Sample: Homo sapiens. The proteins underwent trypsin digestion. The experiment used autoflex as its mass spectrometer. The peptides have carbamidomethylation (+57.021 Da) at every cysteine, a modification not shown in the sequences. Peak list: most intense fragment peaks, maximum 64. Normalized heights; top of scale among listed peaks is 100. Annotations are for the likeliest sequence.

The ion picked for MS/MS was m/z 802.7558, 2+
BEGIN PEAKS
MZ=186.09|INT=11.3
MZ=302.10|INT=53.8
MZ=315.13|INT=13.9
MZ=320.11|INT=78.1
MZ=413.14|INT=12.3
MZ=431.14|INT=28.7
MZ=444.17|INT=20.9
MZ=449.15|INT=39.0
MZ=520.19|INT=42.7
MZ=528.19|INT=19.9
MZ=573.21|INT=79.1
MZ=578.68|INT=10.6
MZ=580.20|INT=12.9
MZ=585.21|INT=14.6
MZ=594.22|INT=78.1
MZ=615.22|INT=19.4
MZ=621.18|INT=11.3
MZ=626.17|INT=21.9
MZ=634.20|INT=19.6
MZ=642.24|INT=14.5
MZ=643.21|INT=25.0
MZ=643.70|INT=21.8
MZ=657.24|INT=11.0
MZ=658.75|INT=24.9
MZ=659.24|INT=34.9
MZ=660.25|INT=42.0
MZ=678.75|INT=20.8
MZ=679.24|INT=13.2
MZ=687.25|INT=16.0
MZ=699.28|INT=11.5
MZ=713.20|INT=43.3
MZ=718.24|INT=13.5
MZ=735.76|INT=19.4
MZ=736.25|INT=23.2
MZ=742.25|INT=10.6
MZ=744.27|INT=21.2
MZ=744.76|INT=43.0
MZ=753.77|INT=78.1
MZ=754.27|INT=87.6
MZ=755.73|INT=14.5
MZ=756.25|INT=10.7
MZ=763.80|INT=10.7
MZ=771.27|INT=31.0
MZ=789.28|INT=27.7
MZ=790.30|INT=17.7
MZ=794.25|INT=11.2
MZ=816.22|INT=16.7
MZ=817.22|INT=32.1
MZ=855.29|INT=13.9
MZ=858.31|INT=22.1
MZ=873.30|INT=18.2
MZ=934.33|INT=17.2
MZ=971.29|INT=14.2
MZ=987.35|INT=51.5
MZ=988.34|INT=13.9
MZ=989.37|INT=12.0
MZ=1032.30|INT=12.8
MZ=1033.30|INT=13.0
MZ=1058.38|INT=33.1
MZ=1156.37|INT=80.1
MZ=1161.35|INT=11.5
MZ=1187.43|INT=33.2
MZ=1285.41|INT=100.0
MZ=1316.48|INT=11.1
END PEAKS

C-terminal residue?
Aspartate, symbol D.

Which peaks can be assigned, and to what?
186.09 b2
302.10 y3-H2O
315.13 b3
320.11 y3
431.14 y4-H2O
444.17 b4
449.15 y4
520.19 y5
573.21 b5
642.24 b6-H2O
643.21 b6-NH3
660.25 b6
718.24 y7-H3PO4
753.77 prec-H3PO4++
754.27 prec-H3PO4++ isotope
771.27 b7-H2O
789.28 b7
794.25 prec-NH3++
816.22 y7
858.31 b8-H3PO4
934.33 y9-H3PO4
987.35 b9-H3PO4
1032.30 y9
1033.30 y9 isotope
1058.38 b10-H3PO4
1156.37 b10
1161.35 y10
1187.43 b11-H3PO4
1285.41 b11
1316.48 b12-H3PO4

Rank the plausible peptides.
  NAEEESES[+79.9663]EAEEGD: 90%
  NAEEES[+79.9663]ESEAEEGD: 10%
These differ only in where the modification sits.

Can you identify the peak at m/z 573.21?
At m/z 573.21 the ion is b5, which denotes the first 5 residues (NAEEE), charge 1+.